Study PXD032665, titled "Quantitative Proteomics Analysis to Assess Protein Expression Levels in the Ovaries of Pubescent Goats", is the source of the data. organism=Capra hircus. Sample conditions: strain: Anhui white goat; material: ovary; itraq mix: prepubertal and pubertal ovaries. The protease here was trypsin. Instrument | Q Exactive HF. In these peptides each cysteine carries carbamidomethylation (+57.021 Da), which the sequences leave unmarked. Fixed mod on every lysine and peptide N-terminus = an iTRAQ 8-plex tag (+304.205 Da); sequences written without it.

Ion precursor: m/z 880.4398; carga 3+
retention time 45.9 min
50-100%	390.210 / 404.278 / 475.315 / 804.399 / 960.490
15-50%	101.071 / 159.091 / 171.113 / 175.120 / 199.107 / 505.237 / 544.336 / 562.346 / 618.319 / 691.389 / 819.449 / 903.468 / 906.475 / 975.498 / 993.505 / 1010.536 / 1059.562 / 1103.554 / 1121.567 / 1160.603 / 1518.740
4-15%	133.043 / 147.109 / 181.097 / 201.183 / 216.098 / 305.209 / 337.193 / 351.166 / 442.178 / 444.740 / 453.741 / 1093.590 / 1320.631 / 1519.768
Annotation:
m/z 101.071: imm(Q)
m/z 133.043: imm(C(cam))
m/z 159.091: imm(W)
m/z 171.113: internal PT-CO
m/z 175.120: y1
m/z 181.097: internal PT-H2O
m/z 199.107: internal PT
m/z 216.098: internal QS
m/z 305.209: intact tag
m/z 390.210: y4
m/z 404.278: b1
m/z 475.315: b2
m/z 505.237: y5
m/z 544.336: b3-H2O
m/z 562.346: b3
m/z 618.319: y6
m/z 691.389: b4
m/z 804.399: y7
m/z 819.449: b5
m/z 903.468: y8
m/z 906.475: b6
m/z 960.490: y9
m/z 975.498: b7-H2O
m/z 993.505: b7
m/z 1059.562: y10
m/z 1103.554: b8-H2O
m/z 1121.567: b8
m/z 1160.603: y11
m/z 1320.631: y12
m/z 1518.740: y14
Match: VASEQSSQPTCTVGVWIDAGSR
Probability correct: 0.99
Other candidates: nothing close
Chemical formula: C104[13C]7H179N32[15N]O39S; Precursor mass error: +0.4 ppm; Matched intensity: 88%; Order not fixed by the main ion series: P9-T10, A19-S21